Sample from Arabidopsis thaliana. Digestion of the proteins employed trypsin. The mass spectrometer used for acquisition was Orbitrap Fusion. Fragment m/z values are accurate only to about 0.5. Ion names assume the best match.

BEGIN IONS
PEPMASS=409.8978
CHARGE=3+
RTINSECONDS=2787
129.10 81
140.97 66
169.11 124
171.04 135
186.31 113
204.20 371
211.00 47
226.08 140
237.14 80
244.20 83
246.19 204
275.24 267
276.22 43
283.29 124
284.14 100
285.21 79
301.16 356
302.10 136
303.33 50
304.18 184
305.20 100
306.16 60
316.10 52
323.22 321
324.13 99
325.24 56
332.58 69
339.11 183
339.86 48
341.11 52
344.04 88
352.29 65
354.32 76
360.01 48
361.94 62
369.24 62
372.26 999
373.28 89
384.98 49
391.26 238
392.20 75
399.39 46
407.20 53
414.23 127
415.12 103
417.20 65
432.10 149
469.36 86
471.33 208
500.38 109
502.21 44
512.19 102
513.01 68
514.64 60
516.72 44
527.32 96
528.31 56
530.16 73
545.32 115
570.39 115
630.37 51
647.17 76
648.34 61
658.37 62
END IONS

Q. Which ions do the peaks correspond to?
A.
| m/z | ion |
|---|---|
| 372.26 | y4 |
| 204.20 | y2 |
| 301.16 | b3 |
| 275.24 | y3 |
| 471.33 | y5 |
| 432.10 | b4 |
| 414.23 | b4-H2O |
| 169.11 | b2-NH3 |
| 570.39 | y6 |
| 545.32 | b5 |
| 373.28 | y4 isotope |
| 129.10 | y1-H2O |
| 658.37 | b6 |

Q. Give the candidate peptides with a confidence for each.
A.
1) QGDMLLVVPAGK (near certain, 99%)

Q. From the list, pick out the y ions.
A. y2, y3, y4, y5 and y6.

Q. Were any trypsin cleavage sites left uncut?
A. No missed sites.

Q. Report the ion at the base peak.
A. The ion at m/z 372.26 is y4, corresponding to the last 4 residues (PAGK), charge 1+.